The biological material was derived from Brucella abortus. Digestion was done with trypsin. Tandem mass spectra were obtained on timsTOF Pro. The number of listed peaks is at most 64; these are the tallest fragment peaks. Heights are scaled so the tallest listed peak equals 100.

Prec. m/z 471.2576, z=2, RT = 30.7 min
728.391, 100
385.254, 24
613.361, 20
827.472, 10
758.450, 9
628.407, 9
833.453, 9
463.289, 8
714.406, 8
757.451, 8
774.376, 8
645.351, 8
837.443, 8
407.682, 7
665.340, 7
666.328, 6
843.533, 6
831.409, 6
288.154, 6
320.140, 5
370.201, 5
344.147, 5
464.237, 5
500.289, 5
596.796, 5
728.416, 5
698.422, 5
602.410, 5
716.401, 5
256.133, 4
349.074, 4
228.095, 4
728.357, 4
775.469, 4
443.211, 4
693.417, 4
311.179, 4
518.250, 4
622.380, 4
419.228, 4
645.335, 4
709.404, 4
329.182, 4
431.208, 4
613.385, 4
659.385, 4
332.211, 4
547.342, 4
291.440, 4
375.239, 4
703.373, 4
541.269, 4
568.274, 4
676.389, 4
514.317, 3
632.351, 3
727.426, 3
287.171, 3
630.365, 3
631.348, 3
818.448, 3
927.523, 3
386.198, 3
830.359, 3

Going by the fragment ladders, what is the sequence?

Converting the precursor at m/z 471.2576 (2+) to neutral mass gives 940.501 Da.

Reading the y ions from the C-terminus, with water plus a proton (19.018) as the start:
y(n) 385.254: +366.236 = an open gap
y(n) 500.289: +115.035 = D
y(n) 613.361: +113.072 = L/I
y(n) 728.391: +115.030 = D
y(n) 827.472: +99.081 = V
The gap from the last y ion to the whole peptide (MH+) is 114.04, which corresponds to N

What the steps support is NVDLD[366.236 Da]; they leave the rest open. Each L may be isoleucine.

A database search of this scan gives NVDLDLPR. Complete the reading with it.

366.236: LPR, 366.238 by calculation
Whole peptide: calculated 940.498 Da, measured 940.501.

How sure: near certain, 99%
Peak identities:
y3: 385.254
int VDLD: 443.211
y4: 500.289
y5: 613.361
y6: 728.391
y7: 827.472